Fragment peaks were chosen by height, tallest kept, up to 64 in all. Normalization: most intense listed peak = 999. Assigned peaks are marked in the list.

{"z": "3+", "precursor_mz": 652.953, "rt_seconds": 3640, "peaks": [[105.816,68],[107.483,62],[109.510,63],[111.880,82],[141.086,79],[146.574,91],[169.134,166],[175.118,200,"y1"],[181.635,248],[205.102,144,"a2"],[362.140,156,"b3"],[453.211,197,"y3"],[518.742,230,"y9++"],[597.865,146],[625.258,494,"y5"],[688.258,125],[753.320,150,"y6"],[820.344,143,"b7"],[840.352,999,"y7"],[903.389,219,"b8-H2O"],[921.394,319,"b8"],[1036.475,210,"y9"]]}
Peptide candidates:
- MTELETDTPVSQGDYDR | 0.99
Formula: C80H125N21O34S
Matched intensity: 75%
Bond coverage: 8 of 16
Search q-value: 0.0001
Peptide ends: one end was not made by the enzyme
Order not shown by the fragments: M1-E3, L4-D7, P9-V10, G13-D14, Y15-D16

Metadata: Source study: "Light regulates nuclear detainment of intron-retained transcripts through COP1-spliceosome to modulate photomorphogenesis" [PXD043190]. The sample under study is from Arabidopsis thaliana. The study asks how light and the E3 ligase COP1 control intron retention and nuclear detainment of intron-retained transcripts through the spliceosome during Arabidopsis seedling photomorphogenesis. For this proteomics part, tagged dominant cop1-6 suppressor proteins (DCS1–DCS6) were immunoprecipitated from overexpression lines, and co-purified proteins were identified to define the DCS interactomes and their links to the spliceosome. The sample: genotype: DCS1 overexpression (YFP tag); treatment: immunoprecipitation bait DCS1 (YFP tag). Peptides were produced with trypsin as the protease. Instrument: Orbitrap Fusion (fragmentation by HCD).